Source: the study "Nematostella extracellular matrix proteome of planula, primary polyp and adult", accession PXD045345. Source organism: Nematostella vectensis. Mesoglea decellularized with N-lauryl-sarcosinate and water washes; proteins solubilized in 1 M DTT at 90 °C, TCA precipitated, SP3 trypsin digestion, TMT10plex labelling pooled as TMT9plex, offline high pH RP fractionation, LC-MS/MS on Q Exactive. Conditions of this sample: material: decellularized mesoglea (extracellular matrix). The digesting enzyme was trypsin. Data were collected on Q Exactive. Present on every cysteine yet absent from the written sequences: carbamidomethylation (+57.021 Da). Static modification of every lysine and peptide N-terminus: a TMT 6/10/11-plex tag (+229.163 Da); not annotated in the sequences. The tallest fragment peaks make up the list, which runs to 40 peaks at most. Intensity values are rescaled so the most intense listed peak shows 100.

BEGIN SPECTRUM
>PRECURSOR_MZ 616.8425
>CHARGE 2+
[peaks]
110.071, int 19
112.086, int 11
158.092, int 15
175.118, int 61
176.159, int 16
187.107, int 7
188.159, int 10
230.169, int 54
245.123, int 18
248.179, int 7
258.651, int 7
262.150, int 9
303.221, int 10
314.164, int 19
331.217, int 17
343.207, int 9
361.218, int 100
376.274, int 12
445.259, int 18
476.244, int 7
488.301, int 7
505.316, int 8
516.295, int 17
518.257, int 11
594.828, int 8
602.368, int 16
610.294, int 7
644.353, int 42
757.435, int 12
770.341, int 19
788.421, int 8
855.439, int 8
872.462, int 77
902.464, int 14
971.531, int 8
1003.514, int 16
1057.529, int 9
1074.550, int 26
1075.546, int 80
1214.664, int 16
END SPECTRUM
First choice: TNAQIDVSR
Match probability: 0.99
PTMs: only the fixed ones; Elemental formula: C48[13C]4H90N15[15N]O18; Backbone bonds with an ion: 8 of 8; Source protein: Ubiquitin carboxyl-terminal hydrolase (NEMVEDRAFT_v1g207805, A7S704); Residues: 277-285; Taxon: Nematostella vectensis; Order not shown by the fragments: none
Fragment ions: 361.218 is y3 | 872.462 is b6 | 175.118 is y1 | 230.169 is whole tag | 644.353 is b4 | 245.123 is y2-NH3 | 445.259 is b2 | 516.295 is b3 | 331.217 is b1 | 158.092 is y1-NH3 | 902.464 is y8 | 757.435 is b5 | 112.086 is immonium R-NH3 | 303.221 is a1 | 262.150 is y2 | 343.207 is y3-H2O | 788.421 is y7 | 971.531 is b7 | 855.439 is b6-NH3 | 476.244 is y4 | 488.301 is a3 | 187.107 is int(VS)